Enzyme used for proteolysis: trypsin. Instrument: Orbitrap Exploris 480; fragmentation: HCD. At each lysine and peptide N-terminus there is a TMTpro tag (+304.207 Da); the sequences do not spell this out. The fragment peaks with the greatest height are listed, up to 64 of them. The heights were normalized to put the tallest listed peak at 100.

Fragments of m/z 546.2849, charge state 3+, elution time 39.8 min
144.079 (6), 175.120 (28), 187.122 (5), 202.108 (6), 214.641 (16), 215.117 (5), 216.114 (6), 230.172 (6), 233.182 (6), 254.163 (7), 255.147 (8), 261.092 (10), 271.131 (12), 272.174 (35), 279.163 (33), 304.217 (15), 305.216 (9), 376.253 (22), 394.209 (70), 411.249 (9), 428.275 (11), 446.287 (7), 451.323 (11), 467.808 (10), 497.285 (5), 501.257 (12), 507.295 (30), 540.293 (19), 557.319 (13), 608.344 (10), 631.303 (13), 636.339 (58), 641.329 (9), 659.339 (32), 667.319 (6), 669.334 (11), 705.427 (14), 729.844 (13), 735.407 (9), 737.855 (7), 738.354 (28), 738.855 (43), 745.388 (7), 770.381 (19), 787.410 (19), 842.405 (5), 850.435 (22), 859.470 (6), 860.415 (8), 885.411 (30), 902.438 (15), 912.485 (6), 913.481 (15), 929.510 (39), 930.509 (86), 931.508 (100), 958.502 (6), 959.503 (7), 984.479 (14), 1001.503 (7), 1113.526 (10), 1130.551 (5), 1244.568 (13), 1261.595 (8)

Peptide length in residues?
The peptide is 11 residues long.

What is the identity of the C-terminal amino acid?
R, that is, arginine.

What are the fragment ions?
ion	m/z
y6^2	394.21
b3	636.34
y2	272.17
y4^2	279.16
b2	507.30
y7-NH3	885.41
y1	175.12
b1	376.25
b5	850.44
y4-NH3	540.29
y6-NH3	770.38
y6	787.41
y3^2	214.64
y7	902.44
y8-NH3	984.48
y10^2	631.30
y4	557.32
y10-NH3	1244.57
y8^2	501.26
y3	428.28
y5-NH3	669.33
a3	608.34
ME internal	261.09
y9-NH3	1113.53
b4	735.41
intact tag	305.22
y3-NH3	411.25
y2-NH3	255.15
y10	1261.60
y8	1001.50
y2-H2O	254.16
y9	1130.55

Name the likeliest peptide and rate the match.
AMEVDTEERPR (confident)

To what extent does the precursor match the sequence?
The deviation from the calculated m/z of 546.2810 is +7.2 ppm.